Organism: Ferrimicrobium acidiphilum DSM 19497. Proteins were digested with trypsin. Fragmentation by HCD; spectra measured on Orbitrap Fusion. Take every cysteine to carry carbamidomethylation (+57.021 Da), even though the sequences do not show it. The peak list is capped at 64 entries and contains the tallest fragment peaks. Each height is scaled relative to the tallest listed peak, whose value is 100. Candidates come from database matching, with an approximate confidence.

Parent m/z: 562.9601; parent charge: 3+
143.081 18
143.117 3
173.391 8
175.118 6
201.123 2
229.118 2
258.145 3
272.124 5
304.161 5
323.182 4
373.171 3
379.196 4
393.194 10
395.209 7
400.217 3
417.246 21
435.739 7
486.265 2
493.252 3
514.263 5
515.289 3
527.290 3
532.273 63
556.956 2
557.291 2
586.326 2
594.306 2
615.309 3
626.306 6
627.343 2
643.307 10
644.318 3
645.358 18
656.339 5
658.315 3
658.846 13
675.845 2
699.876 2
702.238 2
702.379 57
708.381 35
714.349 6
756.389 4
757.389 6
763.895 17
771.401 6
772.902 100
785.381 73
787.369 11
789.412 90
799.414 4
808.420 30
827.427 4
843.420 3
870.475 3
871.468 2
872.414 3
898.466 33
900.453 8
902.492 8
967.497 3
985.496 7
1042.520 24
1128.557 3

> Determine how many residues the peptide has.
15 residues long.

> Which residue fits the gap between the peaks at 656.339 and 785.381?
The difference is 129.042, which corresponds to glutamate (E), residue mass 129.043.

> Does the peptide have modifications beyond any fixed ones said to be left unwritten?
Yes, it has deamidation on Q3.

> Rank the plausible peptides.
AAQ[Deamidated]VREEISGLDLER (secure, 99%)

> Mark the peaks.
b(2) at 143.081, y(1) at 175.118, int IS at 201.123, int Q[Deamidated]V at 229.118, int ISG at 258.145, b(3) at 272.124, y(2) at 304.161, y(5)++ at 323.182, int SGLD at 373.171, b(7)++ at 393.194, y(7)++ at 395.209, y(3)-NH3 at 400.217, y(3) at 417.246, b(9)++ at 493.252, y(4)-H2O at 514.263, b(5) at 527.290, y(4) at 532.273, prec-H2O+++ at 556.956, prec-NH3+++ at 557.291, y(5)-H2O at 627.343, y(5) at 645.358, b(6) at 656.339, y(11)++ at 658.846, y(6) at 702.379, y(12)++ at 708.381, a(7) at 757.389, y(13)-H2O++ at 763.895, y(7)-H2O at 771.401, y(13)++ at 772.902, b(7) at 785.381, y(7) at 789.412, y(14)-H2O++ at 799.414, y(14)++ at 808.420, a(8) at 870.475, b(8) at 898.466, y(8) at 902.492, b(9) at 985.496, b(10) at 1042.520

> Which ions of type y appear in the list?
y1, y2, y3, y4, y5, y6, y7, y8, y11, y12, y13 and y14.

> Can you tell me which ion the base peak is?
Ion y(13)++ is the peak at m/z 772.902: the last 13 residues (QVREEISGLDLER), charge 2+.

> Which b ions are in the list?
b2, b3, b5, b6, b7, b8, b9 and b10.

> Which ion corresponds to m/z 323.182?
Ion y(5)++ is the peak at m/z 323.182: the last 5 residues (LDLER), charge 2+.